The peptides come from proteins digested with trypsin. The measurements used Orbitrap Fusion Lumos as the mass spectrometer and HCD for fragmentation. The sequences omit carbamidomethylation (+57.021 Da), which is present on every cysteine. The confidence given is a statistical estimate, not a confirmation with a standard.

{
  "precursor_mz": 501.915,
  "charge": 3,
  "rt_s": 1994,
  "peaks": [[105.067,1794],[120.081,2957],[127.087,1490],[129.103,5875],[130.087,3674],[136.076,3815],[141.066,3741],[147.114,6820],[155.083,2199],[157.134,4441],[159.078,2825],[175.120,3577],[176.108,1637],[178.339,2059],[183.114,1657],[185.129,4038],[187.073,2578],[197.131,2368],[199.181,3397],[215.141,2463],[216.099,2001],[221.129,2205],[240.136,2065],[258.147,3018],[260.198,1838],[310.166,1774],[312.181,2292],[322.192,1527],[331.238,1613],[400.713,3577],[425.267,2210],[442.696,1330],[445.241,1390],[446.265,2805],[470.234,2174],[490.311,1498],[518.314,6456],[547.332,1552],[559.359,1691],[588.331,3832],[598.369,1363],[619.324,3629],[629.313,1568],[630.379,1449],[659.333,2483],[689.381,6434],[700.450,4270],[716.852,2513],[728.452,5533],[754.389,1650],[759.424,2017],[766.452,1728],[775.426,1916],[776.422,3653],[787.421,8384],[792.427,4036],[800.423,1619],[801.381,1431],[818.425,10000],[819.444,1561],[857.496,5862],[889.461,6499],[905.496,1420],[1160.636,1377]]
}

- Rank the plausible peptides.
  ADGEDEKEAIN(deam)AIK, secure

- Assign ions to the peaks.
  147.114 (y1); 260.198 (y2); 331.238 (y3); 446.265 (y4); 559.359 (y5); 630.379 (y6); 759.424 (y7); 659.333 (y12^2); 716.852 (y13^2); 187.073 (b2); 129.103 (y1-H2O); 130.087 (y1-NH3); 159.078 (a2); 216.099 (a3)